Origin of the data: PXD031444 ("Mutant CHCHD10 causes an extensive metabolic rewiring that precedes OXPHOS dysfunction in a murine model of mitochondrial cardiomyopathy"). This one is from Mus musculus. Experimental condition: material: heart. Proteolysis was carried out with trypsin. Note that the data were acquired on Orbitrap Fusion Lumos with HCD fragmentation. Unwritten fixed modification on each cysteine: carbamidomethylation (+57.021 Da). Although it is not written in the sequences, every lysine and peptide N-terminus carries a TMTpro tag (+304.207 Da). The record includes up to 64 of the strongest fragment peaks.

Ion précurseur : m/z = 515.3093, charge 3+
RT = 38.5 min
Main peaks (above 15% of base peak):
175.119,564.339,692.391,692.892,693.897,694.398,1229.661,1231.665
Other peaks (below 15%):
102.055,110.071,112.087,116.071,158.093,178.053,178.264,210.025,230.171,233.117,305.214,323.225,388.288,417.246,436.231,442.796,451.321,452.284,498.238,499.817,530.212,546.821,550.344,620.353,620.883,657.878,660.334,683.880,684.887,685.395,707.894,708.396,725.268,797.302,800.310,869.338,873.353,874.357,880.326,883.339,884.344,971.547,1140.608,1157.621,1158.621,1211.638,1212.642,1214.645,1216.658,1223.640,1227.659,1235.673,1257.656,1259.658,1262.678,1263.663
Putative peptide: FKNELER
Reliability: 0.99
Mods: only the fixed ones | Chemical formula: C57[13C]14H116N14[15N]4O19 | Precursor error: +2.9 ppm | Cleavages seen: 6 of 6 | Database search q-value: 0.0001 | Precursor neutral mass: 1542.906 Da | Residues the ladder does not order: none
Assigned peaks:
m/z 175.119: y1
m/z 417.246: y3
m/z 660.334: y5
m/z 546.821: y6 2+
m/z 452.284: b1
m/z 442.796: b2 2+
m/z 499.817: b3 2+
m/z 564.339: b4 2+
m/z 620.883: b5 2+
m/z 158.093: y1-NH3
m/z 102.055: imm(E)
m/z 112.087: imm(R-NH3)
m/z 305.214: tag ion